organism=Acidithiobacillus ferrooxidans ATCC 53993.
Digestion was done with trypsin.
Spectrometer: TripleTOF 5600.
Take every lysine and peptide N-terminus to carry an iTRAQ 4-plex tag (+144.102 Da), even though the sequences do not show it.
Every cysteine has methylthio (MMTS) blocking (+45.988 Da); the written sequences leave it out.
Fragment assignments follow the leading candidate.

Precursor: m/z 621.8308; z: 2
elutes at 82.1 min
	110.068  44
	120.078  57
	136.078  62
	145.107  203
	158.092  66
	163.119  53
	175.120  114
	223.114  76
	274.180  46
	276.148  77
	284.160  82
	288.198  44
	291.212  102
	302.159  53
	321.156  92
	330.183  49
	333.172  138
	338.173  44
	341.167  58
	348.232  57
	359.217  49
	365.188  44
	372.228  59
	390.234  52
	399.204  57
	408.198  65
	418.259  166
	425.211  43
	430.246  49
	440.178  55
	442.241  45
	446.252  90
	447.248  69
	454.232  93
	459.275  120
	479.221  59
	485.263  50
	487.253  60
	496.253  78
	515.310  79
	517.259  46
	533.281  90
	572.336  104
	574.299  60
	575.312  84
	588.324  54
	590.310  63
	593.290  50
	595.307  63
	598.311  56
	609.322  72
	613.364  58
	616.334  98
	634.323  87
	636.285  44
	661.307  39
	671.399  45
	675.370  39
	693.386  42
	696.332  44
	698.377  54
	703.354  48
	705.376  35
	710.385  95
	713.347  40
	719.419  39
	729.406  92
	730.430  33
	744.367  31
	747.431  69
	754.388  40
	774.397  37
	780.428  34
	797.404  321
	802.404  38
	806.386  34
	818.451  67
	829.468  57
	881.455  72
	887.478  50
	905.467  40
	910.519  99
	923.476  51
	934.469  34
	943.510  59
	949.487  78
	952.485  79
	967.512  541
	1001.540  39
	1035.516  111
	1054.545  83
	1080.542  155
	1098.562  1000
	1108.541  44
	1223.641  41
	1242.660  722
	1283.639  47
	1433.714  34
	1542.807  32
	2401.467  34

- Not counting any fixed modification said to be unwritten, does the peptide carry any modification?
  No, there is none to report.

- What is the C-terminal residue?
  The residue is arginine (R).

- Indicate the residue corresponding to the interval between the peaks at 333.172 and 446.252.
  Here the gap is 113.080, a match for leucine or isoleucine (L/I) with its residue mass of 113.084.

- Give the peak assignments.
  imm(Y): 136.078
whole tag: 145.107
y1-NH3: 158.092
y1: 175.120
b1: 276.148
y2-NH3: 321.156
b2: 333.172
y7++: 399.204
a3: 418.259
y3: 425.211
b3: 446.252
y8-NH3++: 447.248
y4-NH3: 479.221
y4: 496.253
b4: 533.281
y5: 609.322
b5-H2O: 616.334
b5: 634.323
y6: 710.385
a6: 719.419
b6-H2O: 729.406
b6: 747.431
y7: 797.404
b7: 818.451
b8-H2O: 887.478
b8: 905.467
y9-H2O: 949.487
y9: 967.512
prec: 1242.660

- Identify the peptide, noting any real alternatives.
  MGISTLASYR 0.99